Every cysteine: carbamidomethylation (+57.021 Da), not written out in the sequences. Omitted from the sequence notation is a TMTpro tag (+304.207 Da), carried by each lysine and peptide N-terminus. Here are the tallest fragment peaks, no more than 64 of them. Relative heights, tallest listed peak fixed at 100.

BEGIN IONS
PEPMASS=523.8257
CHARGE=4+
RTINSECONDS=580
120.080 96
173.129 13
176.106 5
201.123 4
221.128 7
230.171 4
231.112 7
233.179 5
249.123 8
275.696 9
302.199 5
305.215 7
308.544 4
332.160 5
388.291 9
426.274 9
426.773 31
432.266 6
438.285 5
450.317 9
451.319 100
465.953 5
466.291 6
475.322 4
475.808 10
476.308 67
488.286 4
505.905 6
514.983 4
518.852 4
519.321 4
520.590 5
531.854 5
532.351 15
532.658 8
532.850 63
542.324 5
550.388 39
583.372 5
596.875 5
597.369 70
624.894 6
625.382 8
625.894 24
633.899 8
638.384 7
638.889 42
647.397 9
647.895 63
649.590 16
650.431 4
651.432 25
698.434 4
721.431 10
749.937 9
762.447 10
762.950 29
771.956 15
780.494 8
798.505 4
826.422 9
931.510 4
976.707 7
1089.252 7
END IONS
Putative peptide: KDVLETFTVK, 99%
Elemental formula: C78[13C]21H165N15[15N]6O26 | Bond coverage: 8 of 9 | Source protein: CD9 antigen (CD9, P21926) | Species: Homo sapiens | Neutral mass: 2091.274 Da | Stretches of unproven order: K1-D2
Peak annotations: immonium F (120.08) | TV-CO internal (173.13) | TV internal (201.12) | TF-CO internal (221.13) | TF-H2O internal (231.11) | TF internal (249.12) | y2++ (275.70) | intact tag (305.22) | b2++ (426.77) | y1+ (451.32) | b3++ (476.31) | p-H2O++++ (519.32) | b4++ (532.85) | y2+ (550.39) | b5++ (597.37) | b6-H2O++ (638.89) | b6++ (647.90) | y3+ (651.43) | b7++ (721.43) | b8-H2O++ (762.95) | b8++ (771.96) | y4-H2O+ (780.49) | y4+ (798.51)

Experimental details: The analysed material came from Homo sapiens. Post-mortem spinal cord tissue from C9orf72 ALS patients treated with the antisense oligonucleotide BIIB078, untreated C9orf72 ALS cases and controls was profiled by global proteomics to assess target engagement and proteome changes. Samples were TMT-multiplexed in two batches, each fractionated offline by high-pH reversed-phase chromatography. Sample details: run type: fraction series; material: spinal cord tissue; extract: high-pH reversed-phase peptide fraction; fraction: 23. Protease used: trypsin. Instrument and fragmentation method: Orbitrap Astral, HCD.